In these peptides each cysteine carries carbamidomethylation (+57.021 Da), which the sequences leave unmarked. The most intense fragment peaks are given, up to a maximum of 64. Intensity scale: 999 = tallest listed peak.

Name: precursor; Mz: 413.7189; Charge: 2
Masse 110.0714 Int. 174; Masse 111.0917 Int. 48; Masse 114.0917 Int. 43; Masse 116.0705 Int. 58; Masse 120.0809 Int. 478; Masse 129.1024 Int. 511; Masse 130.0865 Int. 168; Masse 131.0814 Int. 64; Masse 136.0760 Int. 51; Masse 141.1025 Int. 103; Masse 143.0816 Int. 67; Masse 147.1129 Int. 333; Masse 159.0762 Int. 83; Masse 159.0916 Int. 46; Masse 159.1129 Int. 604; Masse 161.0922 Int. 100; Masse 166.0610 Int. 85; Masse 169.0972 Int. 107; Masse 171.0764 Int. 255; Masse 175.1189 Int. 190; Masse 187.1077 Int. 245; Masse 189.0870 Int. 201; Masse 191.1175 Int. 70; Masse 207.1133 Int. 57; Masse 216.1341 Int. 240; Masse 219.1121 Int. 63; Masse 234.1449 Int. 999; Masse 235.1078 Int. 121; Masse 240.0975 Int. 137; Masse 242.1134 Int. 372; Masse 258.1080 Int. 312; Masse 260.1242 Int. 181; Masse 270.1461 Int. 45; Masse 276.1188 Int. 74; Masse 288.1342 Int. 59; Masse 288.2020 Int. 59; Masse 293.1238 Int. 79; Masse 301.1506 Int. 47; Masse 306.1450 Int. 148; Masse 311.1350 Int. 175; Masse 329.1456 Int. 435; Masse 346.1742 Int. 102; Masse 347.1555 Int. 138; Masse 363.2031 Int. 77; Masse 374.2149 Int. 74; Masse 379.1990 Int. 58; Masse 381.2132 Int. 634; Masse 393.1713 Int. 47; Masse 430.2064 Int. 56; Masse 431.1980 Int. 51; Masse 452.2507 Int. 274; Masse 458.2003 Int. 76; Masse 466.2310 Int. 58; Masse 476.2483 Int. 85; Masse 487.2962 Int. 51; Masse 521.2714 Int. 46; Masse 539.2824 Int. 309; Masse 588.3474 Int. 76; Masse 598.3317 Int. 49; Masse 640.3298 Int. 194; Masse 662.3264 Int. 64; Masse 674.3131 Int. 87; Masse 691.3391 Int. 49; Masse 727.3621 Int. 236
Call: VSTSAFSK 99%
Modifications: none | Formula: C36H59N9O13 | Precursor error: +0.0 ppm | Residues whose order the peaks leave open: none
Peak labels: 120.0809 immonium F; 129.1024 y1-H2O; 130.0865 y1-NH3; 131.0814 int. SA-CO; 147.1129 y1; 159.0762 int. SA; 159.1129 a2; 161.0922 int. ST-CO; 169.0972 b2-H2O; 171.0764 int. ST-H2O; 187.1077 b2; 189.0870 int. ST; 191.1175 int. AF-CO; 207.1133 int. FS-CO; 216.1341 y2-H2O; 219.1121 int. AF; 234.1449 y2; 235.1078 int. FS; 242.1134 int. TSA-H2O; 258.1080 int. STS-H2O; 260.1242 int. TSA; 270.1461 y5++; 276.1188 int. STS; 288.1342 int. SAF-H2O; 306.1450 int. SAF; 347.1555 int. STSA; 363.2031 y3-H2O; 381.2132 y3; 452.2507 y4; 521.2714 y5-H2O; 539.2824 y5; 640.3298 y6; 727.3621 y7

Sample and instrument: Sample details: run type: standard. Ions fragmented via HCD. The sample consists of synthetic peptides.